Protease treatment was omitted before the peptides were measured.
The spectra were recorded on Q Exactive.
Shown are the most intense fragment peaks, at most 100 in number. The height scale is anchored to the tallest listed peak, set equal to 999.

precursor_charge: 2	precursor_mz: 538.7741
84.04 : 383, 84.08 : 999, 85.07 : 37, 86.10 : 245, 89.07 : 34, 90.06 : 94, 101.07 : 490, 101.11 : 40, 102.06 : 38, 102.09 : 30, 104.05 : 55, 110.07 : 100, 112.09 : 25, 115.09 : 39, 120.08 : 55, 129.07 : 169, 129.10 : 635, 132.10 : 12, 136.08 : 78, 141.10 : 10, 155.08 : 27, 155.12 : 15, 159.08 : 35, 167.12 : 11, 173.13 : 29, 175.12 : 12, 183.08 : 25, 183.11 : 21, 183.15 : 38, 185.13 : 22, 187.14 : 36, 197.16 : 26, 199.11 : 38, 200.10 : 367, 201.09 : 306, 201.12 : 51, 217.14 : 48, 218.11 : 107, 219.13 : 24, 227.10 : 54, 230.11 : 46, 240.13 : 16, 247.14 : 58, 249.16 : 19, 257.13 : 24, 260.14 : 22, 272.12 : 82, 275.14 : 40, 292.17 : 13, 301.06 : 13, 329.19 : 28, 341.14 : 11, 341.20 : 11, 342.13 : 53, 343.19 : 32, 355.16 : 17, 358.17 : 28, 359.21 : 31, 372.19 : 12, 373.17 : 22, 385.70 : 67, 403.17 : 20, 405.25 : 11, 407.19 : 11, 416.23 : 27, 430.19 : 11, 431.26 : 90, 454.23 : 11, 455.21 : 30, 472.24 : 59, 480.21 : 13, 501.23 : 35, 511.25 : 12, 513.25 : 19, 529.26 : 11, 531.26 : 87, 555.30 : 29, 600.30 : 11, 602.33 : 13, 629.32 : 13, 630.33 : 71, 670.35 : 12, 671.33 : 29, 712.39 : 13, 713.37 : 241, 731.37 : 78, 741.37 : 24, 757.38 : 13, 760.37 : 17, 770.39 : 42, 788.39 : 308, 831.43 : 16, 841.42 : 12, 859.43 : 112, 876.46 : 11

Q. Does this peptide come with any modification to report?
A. No, there is none to report.

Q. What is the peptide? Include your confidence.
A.
#1 KMVGDVTGAQA - confident, 99%

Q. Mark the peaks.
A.
84.04: imm(Q-17)
84.08: imm(K-17)
90.06: y(1)
101.07: imm(Q)
101.11: a(1)
104.05: imm(M)
200.10: y(2)-18
201.09: y(2)-17
218.11: y(2)
230.11: int(TGA)
257.13: b(5)-18^2
260.14: b(2)
272.12: y(3)-17
341.20: b(3)-18
358.17: int(TGAQ)
359.21: b(3)
373.17: int(GDVT)
385.70: b(8)-18^2
403.17: int(MVGD)
416.23: b(4)
430.19: y(5)-17
513.25: b(5)-18
529.26: y(6)-17
531.26: b(5)
602.33: a(6)
630.33: b(6)
713.37: b(7)-18
731.37: b(7)
770.39: b(8)-18
788.39: b(8)
841.42: b(9)-18
859.43: b(9)

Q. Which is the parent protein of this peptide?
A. Interferon-induced transmembrane protein 2 (IFITM2, Q01629), residues 87 to 97 (shared; other genes: 2).

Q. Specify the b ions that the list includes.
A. b2, b3, b4, b5, b6, b7, b8 and b9.

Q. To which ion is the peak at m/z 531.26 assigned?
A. The signal at m/z 531.26 is annotated b(5): the first 5 residues (KMVGD), charge 1+.